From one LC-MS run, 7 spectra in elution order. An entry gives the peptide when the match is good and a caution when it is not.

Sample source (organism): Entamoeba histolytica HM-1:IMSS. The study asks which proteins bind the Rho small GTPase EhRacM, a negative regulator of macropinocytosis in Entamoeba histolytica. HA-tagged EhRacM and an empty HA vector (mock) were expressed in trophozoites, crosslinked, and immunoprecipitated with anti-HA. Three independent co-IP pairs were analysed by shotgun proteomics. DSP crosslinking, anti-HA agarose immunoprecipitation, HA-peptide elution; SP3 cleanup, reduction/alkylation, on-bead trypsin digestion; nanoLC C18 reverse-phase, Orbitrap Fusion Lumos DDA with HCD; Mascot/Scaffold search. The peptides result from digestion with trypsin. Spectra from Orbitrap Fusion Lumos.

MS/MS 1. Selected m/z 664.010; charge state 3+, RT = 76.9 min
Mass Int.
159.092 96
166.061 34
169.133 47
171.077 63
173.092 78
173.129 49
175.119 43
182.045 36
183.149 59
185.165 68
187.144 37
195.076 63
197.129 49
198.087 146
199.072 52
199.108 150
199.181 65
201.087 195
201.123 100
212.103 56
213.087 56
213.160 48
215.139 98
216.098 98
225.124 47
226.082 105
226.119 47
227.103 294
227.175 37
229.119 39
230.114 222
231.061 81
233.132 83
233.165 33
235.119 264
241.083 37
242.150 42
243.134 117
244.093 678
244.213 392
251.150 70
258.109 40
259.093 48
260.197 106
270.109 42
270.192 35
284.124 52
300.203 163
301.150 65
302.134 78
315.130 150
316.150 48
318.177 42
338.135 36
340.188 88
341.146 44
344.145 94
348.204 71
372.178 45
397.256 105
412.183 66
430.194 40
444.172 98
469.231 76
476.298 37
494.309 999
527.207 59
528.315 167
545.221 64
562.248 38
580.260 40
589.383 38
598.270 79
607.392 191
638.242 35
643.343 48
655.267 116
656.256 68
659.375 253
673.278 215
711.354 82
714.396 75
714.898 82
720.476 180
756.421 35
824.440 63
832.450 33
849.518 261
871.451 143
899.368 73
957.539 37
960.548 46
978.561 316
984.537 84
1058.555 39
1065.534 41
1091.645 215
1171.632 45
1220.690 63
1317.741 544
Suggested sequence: N[Deamidated]QAETQPELEELLPHIK
Confidence in the match: 95%
Lower-ranked matches: none close
Fragment annotation:
260.197 → y(2) +IK
397.256 → y(3) +H
494.309 → y(4) +P
607.392 → y(5) +L
720.476 → y(6) +L
849.518 → y(7) +E
978.561 → y(8) +E
1091.645 → y(9) +L
1220.690 → y(10) +E
1317.741 → y(11) +P
659.375 → y(11)^2
244.093 → b(2) +N[Deamidated]Q
315.130 → b(3) +A
444.172 → b(4) +E
545.221 → b(5) +T
673.278 → b(6) +Q
899.368 → b(8) +PE
476.298 → y(4)-H2O
960.548 → y(8)-H2O
714.396 → y(12)-H2O^2
226.082 → b(2)-H2O
527.207 → b(5)-H2O
655.267 → b(6)-H2O
656.256 → b(6)-NH3
216.098 → a(2)
173.092 → internal-AE-CO
199.108 → internal-PE-CO
199.181 → internal-LL-CO
201.087 → internal-AE
212.103 → internal-TQ-H2O
215.139 → internal-EL-CO
225.124 → internal-EL-H2O
226.119 → internal-QP
227.103 → internal-PE
227.175 → internal-LL
230.114 → internal-TQ
235.119 → internal-PH
241.083 → internal-EE-H2O
243.134 → internal-EL
251.150 → internal-HI
259.093 → internal-EE
284.124 → internal-AET-H2O
302.134 → internal-AET
340.188 → internal-PEL
348.204 → internal-LPH
372.178 → internal-ELE
430.194 → internal-QAET
469.231 → internal-PELE
598.270 → internal-PELEE
711.354 → internal-PELEEL
714.898 → y(12)-H2O^2 M+1

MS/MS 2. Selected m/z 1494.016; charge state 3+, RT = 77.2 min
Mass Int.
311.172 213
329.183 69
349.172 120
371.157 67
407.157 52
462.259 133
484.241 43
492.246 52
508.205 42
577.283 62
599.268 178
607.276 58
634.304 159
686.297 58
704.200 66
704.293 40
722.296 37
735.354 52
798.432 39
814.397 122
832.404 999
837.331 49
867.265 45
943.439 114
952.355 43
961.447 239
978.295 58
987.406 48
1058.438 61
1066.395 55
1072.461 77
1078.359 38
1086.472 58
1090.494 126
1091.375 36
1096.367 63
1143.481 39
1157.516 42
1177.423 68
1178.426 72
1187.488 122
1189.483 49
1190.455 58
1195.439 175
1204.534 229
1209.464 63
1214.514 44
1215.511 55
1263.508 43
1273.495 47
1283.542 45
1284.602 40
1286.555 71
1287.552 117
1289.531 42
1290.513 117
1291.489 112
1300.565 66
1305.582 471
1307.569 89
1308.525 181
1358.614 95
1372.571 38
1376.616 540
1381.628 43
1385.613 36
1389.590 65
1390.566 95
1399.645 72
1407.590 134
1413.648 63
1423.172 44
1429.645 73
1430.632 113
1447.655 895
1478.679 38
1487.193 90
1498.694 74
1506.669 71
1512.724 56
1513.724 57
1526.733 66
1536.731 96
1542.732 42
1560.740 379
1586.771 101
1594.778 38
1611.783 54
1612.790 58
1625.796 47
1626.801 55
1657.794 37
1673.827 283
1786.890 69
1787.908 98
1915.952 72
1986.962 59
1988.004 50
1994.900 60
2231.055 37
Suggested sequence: VTQYDDDDNELVVEENNEKNEAEILIAATNEEPTGDIDSK selected as M+1
Confidence in the match: 75%
Lower-ranked matches: VTQYDDDDNELVVEENNEKN[Deamidated]EAEILIAATNEEPTGDIDSK 15%; VTQYDDDDNELVVEENN[Deamidated]EKNEAEILIAATNEEPTGDIDSK 5%
Fragment annotation under the best match:
349.172 → y(3) +DSK
462.259 → y(4) +I
577.283 → y(5) +D
634.304 → y(6) +G
735.354 → y(7) +T
832.404 → y(8) +P
961.447 → y(9) +E
1090.494 → y(10) +E
1204.534 → y(11) +N
1305.582 → y(12) +T
1376.616 → y(13) +A
1447.655 → y(14) +A
1560.740 → y(15) +I
1673.827 → y(16) +L
1915.952 → y(18) +EI
1487.193 → y(27)^2
1536.731 → y(28)^2 +V
329.183 → b(3) +VTQ
492.246 → b(4) +Y
607.276 → b(5) +D
722.296 → b(6) +D
837.331 → b(7) +D
952.355 → b(8) +D
1066.395 → b(9) +N
1195.439 → b(10) +E
1308.525 → b(11) +L
1407.590 → b(12) +V
1506.669 → b(13) +V
814.397 → y(8)-H2O
943.439 → y(9)-H2O
1358.614 → y(13)-H2O
1429.645 → y(14)-H2O
1430.632 → y(14)-NH3
1542.732 → y(15)-H2O
1478.679 → y(27)-NH3^2
311.172 → b(3)-H2O
704.293 → b(6)-H2O
1177.423 → b(10)-H2O
1290.513 → b(11)-H2O
1291.489 → b(11)-NH3
1389.590 → b(12)-H2O
1390.566 → b(12)-NH3
371.157 → internal-PTGD
407.157 → internal-QYD
484.241 → internal-PTGDI
508.205 → internal-TQYD
599.268 → internal-PTGDID
1178.426 → b(10)-H2O M+1

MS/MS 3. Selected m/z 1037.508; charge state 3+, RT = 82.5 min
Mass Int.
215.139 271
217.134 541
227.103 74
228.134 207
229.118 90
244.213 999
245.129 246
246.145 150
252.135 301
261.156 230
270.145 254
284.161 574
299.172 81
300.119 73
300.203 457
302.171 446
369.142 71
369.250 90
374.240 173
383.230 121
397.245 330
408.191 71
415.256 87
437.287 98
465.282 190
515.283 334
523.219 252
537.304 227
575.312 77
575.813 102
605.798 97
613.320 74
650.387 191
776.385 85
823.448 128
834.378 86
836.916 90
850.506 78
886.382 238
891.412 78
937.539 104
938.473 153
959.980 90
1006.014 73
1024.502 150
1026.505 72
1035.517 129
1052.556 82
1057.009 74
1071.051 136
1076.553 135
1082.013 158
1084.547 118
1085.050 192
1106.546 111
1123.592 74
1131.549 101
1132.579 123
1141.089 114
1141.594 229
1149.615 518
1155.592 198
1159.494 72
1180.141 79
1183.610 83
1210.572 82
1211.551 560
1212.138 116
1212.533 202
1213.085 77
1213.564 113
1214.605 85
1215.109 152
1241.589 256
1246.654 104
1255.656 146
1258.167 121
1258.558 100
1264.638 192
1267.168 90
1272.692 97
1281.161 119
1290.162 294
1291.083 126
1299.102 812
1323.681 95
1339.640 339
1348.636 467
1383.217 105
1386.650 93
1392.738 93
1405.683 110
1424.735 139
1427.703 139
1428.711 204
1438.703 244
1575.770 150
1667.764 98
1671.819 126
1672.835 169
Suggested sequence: SLTIVN[Deamidated]GYVDETLEHVKPLDC[Carbamidomethyl]FQFER
Confidence in the match: 99%
Lower-ranked matches: none close
Fragment annotation:
886.382 → y(6)
1211.551 → y(9) +PLD
1339.640 → y(10) +K
1438.703 → y(11) +V
1575.770 → y(12) +H
959.980 → y(15)^2 +TLE
1024.502 → y(16)^2 +E
1082.013 → y(17)^2 +D
1131.549 → y(18)^2 +V
1213.085 → y(19)^2 +Y
1241.589 → y(20)^2 +G
1299.102 → y(21)^2 +N[Deamidated]
1348.636 → y(22)^2 +V
302.171 → b(3) +SLT
415.256 → b(4) +I
836.916 → b(15)^2
284.161 → b(3)-H2O
397.245 → b(4)-H2O

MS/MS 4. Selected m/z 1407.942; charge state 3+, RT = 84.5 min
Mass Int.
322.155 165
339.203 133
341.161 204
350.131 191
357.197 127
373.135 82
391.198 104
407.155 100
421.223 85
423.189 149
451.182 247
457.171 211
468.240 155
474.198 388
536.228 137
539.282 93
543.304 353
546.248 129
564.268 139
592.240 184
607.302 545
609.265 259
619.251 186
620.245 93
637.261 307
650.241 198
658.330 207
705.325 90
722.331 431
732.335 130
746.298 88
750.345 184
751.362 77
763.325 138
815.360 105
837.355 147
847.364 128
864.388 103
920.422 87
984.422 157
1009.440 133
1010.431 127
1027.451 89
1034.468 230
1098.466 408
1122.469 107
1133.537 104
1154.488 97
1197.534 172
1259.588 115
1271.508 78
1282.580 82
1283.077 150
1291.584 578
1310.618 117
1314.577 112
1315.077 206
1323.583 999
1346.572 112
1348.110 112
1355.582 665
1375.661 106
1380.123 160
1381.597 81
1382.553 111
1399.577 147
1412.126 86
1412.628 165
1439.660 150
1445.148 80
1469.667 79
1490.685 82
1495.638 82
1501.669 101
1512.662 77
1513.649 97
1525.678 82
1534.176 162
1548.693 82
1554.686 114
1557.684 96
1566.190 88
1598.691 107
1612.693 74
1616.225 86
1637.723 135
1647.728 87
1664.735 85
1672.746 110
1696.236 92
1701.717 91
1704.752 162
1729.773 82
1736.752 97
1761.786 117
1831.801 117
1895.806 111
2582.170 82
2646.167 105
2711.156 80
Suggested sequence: WTADYINYENEIPLQEAM[Dioxidation]EGHMDELVNFDDWVM[Oxidation]R
Confidence in the match: 45%
Lower-ranked matches: WTADYINYENEIPLQEAMEGHM[Dioxidation]DELVNFDDWVM[Oxidation]R 40%
Fragment annotation under the best match:
322.155 → y(2) +M[Oxidation]R
421.223 → y(3) +V
607.302 → y(4) +W
722.331 → y(5) +D
837.355 → y(6) +D
984.422 → y(7) +F
1098.466 → y(8) +N
1197.534 → y(9) +V
1310.618 → y(10) +L
1439.660 → y(11) +E
1554.686 → y(12) +D
1355.582 → y(22)^2
1412.126 → y(23)^2 +I
1736.752 → y(28)^2
474.198 → b(4)
637.261 → b(5) +Y
750.345 → b(6) +I
864.388 → b(7) +N
1027.451 → b(8) +Y
1399.577 → b(11) +ENE
1512.662 → b(12) +I
543.304 → y(4)-CH4SO
658.330 → y(5)-CH4SO
920.422 → y(7)-CH4SO
1034.468 → y(8)-CH4SO
1133.537 → y(9)-CH4SO
1375.661 → y(11)-CH4SO
1490.685 → y(12)-CH4SO
2646.167 → y(22)-CH4SO
1323.583 → y(22)-CH4SO^2
1346.572 → y(22)-H2O^2
1380.123 → y(23)-CH4SO^2
1704.752 → y(28)-CH4SO^2
341.161 → b(3)-H2O
619.251 → b(5)-H2O
732.335 → b(6)-H2O
847.364 → b(7)-NH3
1009.440 → b(8)-H2O
1010.431 → b(8)-NH3
1382.553 → b(11)-NH3
1495.638 → b(12)-NH3
609.265 → a(5)
339.203 → internal-PLQ
350.131 → internal-ADY
373.135 → internal-ENE
391.198 → internal-YIN
407.155 → internal-NYE
451.182 → internal-TADY
539.282 → internal-PLQEA
1412.628 → y(23)^2 M+1

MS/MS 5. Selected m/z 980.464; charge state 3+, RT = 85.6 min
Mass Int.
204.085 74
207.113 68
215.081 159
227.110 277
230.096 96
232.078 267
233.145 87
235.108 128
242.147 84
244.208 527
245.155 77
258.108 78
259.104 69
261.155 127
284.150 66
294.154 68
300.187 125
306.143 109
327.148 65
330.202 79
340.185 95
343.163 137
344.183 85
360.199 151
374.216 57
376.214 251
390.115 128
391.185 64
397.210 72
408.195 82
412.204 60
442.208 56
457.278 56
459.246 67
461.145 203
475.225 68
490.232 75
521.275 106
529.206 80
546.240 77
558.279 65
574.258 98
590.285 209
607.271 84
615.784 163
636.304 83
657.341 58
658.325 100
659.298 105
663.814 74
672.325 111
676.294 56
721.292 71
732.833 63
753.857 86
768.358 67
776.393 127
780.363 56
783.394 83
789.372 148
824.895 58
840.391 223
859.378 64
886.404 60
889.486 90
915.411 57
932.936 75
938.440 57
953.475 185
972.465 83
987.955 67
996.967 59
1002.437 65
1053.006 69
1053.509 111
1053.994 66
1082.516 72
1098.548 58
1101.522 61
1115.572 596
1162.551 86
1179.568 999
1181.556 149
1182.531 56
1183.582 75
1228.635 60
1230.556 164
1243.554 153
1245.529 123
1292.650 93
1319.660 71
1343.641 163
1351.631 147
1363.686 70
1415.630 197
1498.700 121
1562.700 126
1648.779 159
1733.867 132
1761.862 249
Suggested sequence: AC[Carbamidomethyl]NDLFIIQ[Deamidated]STLFGLNESGHM[Oxidation]VDNAR
Confidence in the match: 45%
Lower-ranked matches: AC[Carbamidomethyl]NDLFIIQSTLFGLNESGHM[Oxidation]VDNAR selected as M+1 35%
Fragment annotation under the best match:
360.199 → y(3) +NAR
475.225 → y(4) +D
915.411 → y(8)
1002.437 → y(9) +S
1245.529 → y(11) +NE
1415.630 → y(13) +GL
1562.700 → y(14) +F
996.967 → y(18)^2
1053.509 → y(19)^2 +I
1183.582 → y(21)^2 +FI
232.078 → b(2) +AC[Carbamidomethyl]
461.145 → b(4) +ND
721.292 → b(6) +LF
840.391 → y(7)-H2O
938.440 → y(9)-CH4SO
1351.631 → y(13)-CH4SO
1498.700 → y(14)-CH4SO
987.955 → y(18)-H2O^2
1101.522 → b(20)-NH3^2

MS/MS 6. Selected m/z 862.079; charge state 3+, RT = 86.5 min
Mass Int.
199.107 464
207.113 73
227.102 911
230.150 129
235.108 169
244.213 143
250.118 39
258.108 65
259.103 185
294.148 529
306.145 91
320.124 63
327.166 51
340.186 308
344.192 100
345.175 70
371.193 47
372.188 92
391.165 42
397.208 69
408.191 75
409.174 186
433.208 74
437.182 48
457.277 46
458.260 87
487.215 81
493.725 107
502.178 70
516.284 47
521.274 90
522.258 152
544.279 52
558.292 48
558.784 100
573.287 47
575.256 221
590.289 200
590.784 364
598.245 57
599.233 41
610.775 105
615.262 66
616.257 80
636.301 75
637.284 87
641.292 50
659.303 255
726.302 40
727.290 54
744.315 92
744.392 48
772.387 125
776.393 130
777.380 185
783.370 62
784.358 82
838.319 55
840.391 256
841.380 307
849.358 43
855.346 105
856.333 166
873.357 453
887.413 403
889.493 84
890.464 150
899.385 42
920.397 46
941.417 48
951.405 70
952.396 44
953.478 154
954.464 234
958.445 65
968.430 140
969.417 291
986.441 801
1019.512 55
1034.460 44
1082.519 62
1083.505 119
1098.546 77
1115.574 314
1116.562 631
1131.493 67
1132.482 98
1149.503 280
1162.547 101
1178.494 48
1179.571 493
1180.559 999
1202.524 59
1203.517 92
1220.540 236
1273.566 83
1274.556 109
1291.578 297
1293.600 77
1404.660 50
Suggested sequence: SGNLDEQEIYAALPELGFDLN[Deamidated]M[Oxidation]K
Confidence in the match: 60%
Lower-ranked matches: SGNLDEQEIYAALPELGFDLNM[Oxidation]K selected as M+1 35%
Fragment annotation under the best match:
294.148 → y(2) +M[Oxidation]K
409.174 → y(3) +N[Deamidated]
522.258 → y(4) +L
637.284 → y(5) +D
784.358 → y(6) +F
841.380 → y(7) +G
954.464 → y(8) +L
1083.505 → y(9) +E
1180.559 → y(10) +P
590.784 → y(10)^2
259.103 → b(3) +SGN
372.188 → b(4) +L
487.215 → b(5) +D
616.257 → b(6) +E
744.315 → b(7) +Q
873.357 → b(8) +E
986.441 → b(9) +I
1149.503 → b(10) +Y
1220.540 → b(11) +A
1291.578 → b(12) +A
1404.660 → b(13) +L
230.150 → y(2)-CH4SO
345.175 → y(3)-CH4SO
391.165 → y(3)-H2O
458.260 → y(4)-CH4SO
573.287 → y(5)-CH4SO
777.380 → y(7)-CH4SO
890.464 → y(8)-CH4SO
1116.562 → y(10)-CH4SO
1162.547 → y(10)-H2O
558.784 → y(10)-CH4SO^2
598.245 → b(6)-H2O
599.233 → b(6)-NH3
726.302 → b(7)-H2O
727.290 → b(7)-NH3
855.346 → b(8)-H2O
856.333 → b(8)-NH3
968.430 → b(9)-H2O
969.417 → b(9)-NH3
1131.493 → b(10)-H2O
1132.482 → b(10)-NH3
1202.524 → b(11)-H2O
1203.517 → b(11)-NH3
1273.566 → b(12)-H2O
1274.556 → b(12)-NH3
344.192 → a(4)
958.445 → a(9)
199.107 → internal-PE-CO
207.113 → internal-YA-CO
227.102 → internal-PE
235.108 → internal-YA
258.108 → internal-EQ
306.145 → internal-YAA
320.124 → internal-GFD
340.186 → internal-LPE
371.193 → internal-QEI
397.208 → internal-PELG
433.208 → internal-LGFD
502.178 → internal-DEQE
544.279 → internal-PELGF
659.303 → internal-PELGFD

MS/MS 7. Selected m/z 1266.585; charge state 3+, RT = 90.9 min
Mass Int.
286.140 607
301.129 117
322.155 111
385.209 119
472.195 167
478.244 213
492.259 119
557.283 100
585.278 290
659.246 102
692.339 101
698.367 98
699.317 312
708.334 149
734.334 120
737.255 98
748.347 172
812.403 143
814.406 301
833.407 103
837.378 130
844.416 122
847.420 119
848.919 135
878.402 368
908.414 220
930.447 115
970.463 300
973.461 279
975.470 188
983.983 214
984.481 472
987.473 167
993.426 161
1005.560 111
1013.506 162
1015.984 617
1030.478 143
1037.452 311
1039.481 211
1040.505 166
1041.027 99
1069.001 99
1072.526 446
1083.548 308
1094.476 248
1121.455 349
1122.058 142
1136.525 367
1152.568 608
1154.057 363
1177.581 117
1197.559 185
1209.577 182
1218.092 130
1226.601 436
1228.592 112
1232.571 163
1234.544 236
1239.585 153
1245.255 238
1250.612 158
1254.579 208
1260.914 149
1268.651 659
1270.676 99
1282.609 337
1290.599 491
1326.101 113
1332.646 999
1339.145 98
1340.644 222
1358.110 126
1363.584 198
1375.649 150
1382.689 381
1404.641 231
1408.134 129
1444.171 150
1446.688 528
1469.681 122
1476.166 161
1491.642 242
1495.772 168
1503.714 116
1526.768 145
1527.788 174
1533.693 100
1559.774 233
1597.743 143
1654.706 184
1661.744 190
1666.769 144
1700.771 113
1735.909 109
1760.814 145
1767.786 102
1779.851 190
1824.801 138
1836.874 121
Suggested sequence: N[Deamidated]GIIDSFVHVYEQYIGHYQENPVTDGEAEAVM[Oxidation]R
Confidence in the match: 95%
Lower-ranked matches: none close
Fragment annotation:
322.155 → y(2) +M[Oxidation]R
492.259 → y(4) +AV
692.339 → y(6) +AE
878.402 → y(8) +GE
993.426 → y(9) +D
1094.476 → y(10) +T
1290.599 → y(12) +PV
1404.641 → y(13) +N
1533.693 → y(14) +E
1661.744 → y(15) +Q
1824.801 → y(16) +Y
1358.110 → y(23)^2
1476.166 → y(25)^2 +HV
286.140 → b(3) +N[Deamidated]GI
748.347 → b(7)
847.420 → b(8) +V
984.481 → b(9) +H
1083.548 → b(10) +V
1375.649 → b(12) +YE
1503.714 → b(13) +Q
1666.769 → b(14) +Y
1779.851 → b(15) +I
1836.874 → b(16) +G
987.473 → b(17)^2 +H
1069.001 → b(18)^2 +Y
1197.559 → b(20)^2 +QE
1254.579 → b(21)^2 +N
814.406 → y(8)-CH4SO
1030.478 → y(10)-CH4SO
1226.601 → y(12)-CH4SO
1340.644 → y(13)-CH4SO
1469.681 → y(14)-CH4SO
1597.743 → y(15)-CH4SO
1760.814 → y(16)-CH4SO
1326.101 → y(23)-CH4SO^2
1444.171 → y(25)-CH4SO^2
1228.592 → b(11)-H2O
1245.255 → precursor-CH4SO^3
1260.914 → precursor-NH3^3